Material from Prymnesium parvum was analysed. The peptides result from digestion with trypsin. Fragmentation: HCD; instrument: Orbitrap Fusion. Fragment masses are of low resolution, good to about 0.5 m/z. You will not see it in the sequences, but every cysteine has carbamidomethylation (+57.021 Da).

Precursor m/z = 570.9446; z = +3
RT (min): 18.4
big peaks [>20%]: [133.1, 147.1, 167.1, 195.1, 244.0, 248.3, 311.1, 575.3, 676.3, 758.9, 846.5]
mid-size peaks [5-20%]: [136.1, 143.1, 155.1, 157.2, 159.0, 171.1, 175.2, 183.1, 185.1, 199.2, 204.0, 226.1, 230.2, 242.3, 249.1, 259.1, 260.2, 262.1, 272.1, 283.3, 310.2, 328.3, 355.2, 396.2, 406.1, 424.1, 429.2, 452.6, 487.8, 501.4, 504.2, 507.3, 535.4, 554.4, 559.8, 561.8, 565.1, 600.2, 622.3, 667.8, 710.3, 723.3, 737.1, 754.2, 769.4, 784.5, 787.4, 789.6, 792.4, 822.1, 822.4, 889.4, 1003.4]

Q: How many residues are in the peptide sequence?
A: The peptide has 17 residues.

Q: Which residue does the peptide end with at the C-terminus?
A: Lysine (K).

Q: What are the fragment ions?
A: 147.1 = y1, 167.1 = a2, 175.2 = b4(2+), 195.1 = b2, 230.2 = y2-18, 248.3 = y2, 406.1 = b5, 424.1 = y8(2+) or b9-18(2+), 487.8 = y9(2+), 535.4 = b6, 565.1 = prec-18(3+), 575.3 = y5, 622.3 = b7, 667.8 = b14(2+), 676.3 = y6, 710.3 = y14(2+), 723.3 = b15-18(2+), 737.1 = b8, 758.9 = y15(2+), 787.4 = y16(2+), 789.6 = y7, 846.5 = y8

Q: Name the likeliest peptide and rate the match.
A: HGPGGESDKGLTPTETK
Confidence: very strong, 99%
Other contenders: none in contention